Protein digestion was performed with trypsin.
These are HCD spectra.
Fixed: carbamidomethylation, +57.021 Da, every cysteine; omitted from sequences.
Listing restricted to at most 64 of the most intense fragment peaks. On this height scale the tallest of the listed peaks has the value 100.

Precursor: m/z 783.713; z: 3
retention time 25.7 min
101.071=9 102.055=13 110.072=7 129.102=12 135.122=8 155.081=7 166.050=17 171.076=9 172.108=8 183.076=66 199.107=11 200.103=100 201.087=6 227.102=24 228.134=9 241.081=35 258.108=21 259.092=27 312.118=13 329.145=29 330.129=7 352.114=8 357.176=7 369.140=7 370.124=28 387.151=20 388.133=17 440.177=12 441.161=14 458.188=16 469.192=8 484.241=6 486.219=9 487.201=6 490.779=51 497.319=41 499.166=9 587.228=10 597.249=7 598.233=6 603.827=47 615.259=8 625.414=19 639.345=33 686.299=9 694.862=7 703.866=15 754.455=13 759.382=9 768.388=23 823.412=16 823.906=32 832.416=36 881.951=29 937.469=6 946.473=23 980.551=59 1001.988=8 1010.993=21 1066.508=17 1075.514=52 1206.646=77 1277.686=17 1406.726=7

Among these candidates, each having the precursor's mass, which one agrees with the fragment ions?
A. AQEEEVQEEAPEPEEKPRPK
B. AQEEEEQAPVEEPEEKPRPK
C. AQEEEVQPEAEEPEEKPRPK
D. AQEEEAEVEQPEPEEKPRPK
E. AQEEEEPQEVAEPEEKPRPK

Choice A, AQEEEVQEEAPEPEEKPRPK. The number of matched b and y ions is 22 for A, 13 for B, 16 for C, 15 for D and 13 for E.

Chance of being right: 0.99
What each peak is:
y4: 497.319
y5 +K: 625.414
y6 +E: 754.455
y8 +PE: 980.551
y8²⁺: 490.779
y10 +PE: 1206.646
y10²⁺: 603.827
y11 +A: 1277.686
y11²⁺: 639.345
y12 +E: 1406.726
y12²⁺: 703.866
y13²⁺ +E: 768.388
y14²⁺ +Q: 832.416
y15²⁺ +V: 881.951
y16²⁺ +E: 946.473
y17²⁺ +E: 1010.993
y18²⁺ +E: 1075.514
b2 +AQ: 200.103
b3 +E: 329.145
b4 +E: 458.188
b5 +E: 587.228
b6 +V: 686.299
y1-H2O: 129.102
y12-H2O²⁺: 694.862
y13-H2O²⁺: 759.382
y14-H2O²⁺: 823.412
y14-NH3²⁺: 823.906
y16-H2O²⁺: 937.469
y17-H2O²⁺: 1001.988
y18-H2O²⁺: 1066.508
b2-NH3: 183.076
b3-NH3: 312.118
b4-H2O: 440.177
b4-NH3: 441.161
a2: 172.108
internal PE-CO: 199.107
internal EA: 201.087
internal PE: 227.102
internal VQ: 228.134
internal EE-H2O: 241.081
internal QE: 258.108
internal EE: 259.092
internal EEA: 330.129
internal EVQ: 357.176
internal QEE-H2O: 369.140
internal EEE-H2O: 370.124
internal QEE: 387.151
internal EEE: 388.133
internal PEEK: 484.241
internal EEVQ: 486.219
internal EEEV: 487.201
immonium Q: 101.071
immonium E: 102.055